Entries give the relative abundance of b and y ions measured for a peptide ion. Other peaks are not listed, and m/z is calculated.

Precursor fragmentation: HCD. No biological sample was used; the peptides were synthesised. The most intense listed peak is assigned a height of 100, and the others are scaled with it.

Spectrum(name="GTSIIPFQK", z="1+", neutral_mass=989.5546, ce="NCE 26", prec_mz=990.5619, Mz=[275.171, 359.193, 472.277, 519.293, 632.377, 716.398, 745.461, 832.493, 844.456], rel_int=[4, 8, 4, 100, 7, 2, 1, 2, 4], label=["y2", "b4", "b5", "y4", "y5", "b7", "y6", "y7", "b8"])

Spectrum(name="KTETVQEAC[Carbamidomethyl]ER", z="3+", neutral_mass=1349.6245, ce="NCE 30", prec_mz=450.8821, Mz=[175.119, 230.150, 232.600, 268.118, 280.158, 304.162, 344.187, 359.193, 396.669, 408.709, 460.240, 464.192, 535.229, 559.309, 664.272, 687.367, 792.331, 816.410], rel_int=[25, 2, 8, 11, 2, 24, 4, 8, 2, 4, 48, 81, 95, 58, 100, 16, 24, 10], label=["y1", "b2", "y3(2+)", "y4(2+)", "b5(2+)", "y2", "b6(2+)", "b3", "y6(2+)", "b7(2+)", "b4", "y3", "y4", "b5", "y5", "b6", "y6", "b7"])

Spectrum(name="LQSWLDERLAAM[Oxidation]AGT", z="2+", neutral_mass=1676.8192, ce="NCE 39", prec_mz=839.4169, Mz=[120.066, 177.087, 242.150, 248.124, 329.182, 395.159, 628.345, 650.318, 806.419, 935.461, 1028.516, 1050.488, 1141.600, 1163.573, 1212.637, 1283.674, 1349.652, 1436.684], rel_int=[11, 7, 100, 2, 37, 3, 6, 3, 4, 10, 12, 8, 5, 7, 6, 6, 4, 7], label=["y1", "y2", "b2", "y3", "b3", "y4", "b5", "y7", "y8", "y9", "b8", "y10", "b9", "y11", "b10", "b11", "y12", "y13"])